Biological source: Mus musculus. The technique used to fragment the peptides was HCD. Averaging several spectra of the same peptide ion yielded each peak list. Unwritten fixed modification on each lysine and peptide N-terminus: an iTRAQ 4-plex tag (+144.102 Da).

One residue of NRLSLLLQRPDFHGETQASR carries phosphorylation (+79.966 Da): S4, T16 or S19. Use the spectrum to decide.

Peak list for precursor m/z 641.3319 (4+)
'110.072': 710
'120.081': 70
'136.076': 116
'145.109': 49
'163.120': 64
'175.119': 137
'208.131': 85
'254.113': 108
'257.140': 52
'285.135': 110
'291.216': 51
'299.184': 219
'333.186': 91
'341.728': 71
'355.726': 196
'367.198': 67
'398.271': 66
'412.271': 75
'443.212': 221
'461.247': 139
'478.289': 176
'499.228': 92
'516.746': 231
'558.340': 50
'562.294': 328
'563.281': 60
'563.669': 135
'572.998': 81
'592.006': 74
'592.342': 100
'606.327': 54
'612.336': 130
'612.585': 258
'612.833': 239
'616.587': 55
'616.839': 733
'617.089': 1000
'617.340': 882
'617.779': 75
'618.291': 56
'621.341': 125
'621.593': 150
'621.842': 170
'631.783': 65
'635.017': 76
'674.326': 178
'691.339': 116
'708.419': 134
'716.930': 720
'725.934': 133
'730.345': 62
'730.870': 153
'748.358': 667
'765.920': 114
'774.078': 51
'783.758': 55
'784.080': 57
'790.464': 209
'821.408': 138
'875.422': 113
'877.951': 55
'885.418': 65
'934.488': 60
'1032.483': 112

The assignment to S4 agrees with y9^2+ at 516.746, y5 at 562.294 and y7 at 748.358, while the assignment to T16 does not. y9^2+ at 516.746, y5 at 562.294 and y7 at 748.358 can be explained by S4 but not by S19. The modification is assigned to S4: NRLS(+79.97)LLLQRPDFHGETQASR.

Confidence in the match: 99%
Explained peaks: H immonium 110.072, F immonium 120.081, intact tag 145.109, y1 175.119, b2^2+ 208.131, internal FH-CO 257.140, internal FH 285.135, b4-H3PO4^2+ 299.184, y3 333.186, b5-H3PO4^2+ 355.726, b6-H3PO4^2+ 412.271, y8^2+ 443.212, y4 461.247, y9^2+ 516.746, y5 562.294, precursor-H3PO4^4+ 616.839, precursor-H3PO4^4+ isotope 617.089, precursor-H3PO4^4+ 2nd isotope 617.340, y6 691.339, b11-H3PO4^2+ 716.930, y7-H2O 730.345, y7 748.358, b11^2+ 765.920, b12-H3PO4^2+ 790.464, y14^2+ 821.408, y15^2+ 877.951, y8 885.418, y16^2+ 934.488, y9 1032.483